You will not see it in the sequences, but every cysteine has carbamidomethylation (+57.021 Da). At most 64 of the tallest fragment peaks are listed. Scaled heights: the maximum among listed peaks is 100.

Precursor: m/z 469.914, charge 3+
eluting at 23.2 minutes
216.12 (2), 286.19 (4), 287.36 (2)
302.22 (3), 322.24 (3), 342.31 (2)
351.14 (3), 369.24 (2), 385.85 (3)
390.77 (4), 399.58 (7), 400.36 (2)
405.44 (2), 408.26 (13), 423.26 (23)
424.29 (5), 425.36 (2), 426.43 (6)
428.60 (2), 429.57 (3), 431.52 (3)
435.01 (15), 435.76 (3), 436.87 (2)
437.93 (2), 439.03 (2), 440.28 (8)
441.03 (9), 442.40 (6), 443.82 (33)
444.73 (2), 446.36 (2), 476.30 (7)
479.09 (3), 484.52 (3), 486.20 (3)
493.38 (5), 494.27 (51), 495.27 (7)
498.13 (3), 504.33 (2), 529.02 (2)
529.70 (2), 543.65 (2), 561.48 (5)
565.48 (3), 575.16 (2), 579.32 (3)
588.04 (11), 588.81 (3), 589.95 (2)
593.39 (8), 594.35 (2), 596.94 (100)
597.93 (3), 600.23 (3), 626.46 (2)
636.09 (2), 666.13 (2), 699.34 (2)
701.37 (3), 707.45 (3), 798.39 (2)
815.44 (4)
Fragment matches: b2+ = 216.12, y2+ = 322.24, b7++ = 408.26, y3+ = 423.26, y3+ isotope = 424.29, y11-H2O+++ = 435.01, y11+++ = 441.03, y4+ = 494.27, y4+ isotope = 495.27, y10-H2O++ = 588.04, y5+ = 593.39, y5+ isotope = 594.35, y10++ = 596.94, b6+ = 701.37, y6+ = 707.45, b7+ = 815.44
Proposed sequence: SKAREENVATFR
Confidence: 0.99
Molecular formula: C59H98N20O20
Monoisotopic mass: 1406.7266 Da
Explained intensity: 60%
Protein match: Neurexin-3 (Nrxn3, Q07310)

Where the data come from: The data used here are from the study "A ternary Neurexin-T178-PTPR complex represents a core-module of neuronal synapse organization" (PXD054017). Species in the dataset: Mus musculus and Rattus norvegicus. Digest: trypsin. Dissociation method: CID. Fragment tolerance: 0.5 m/z.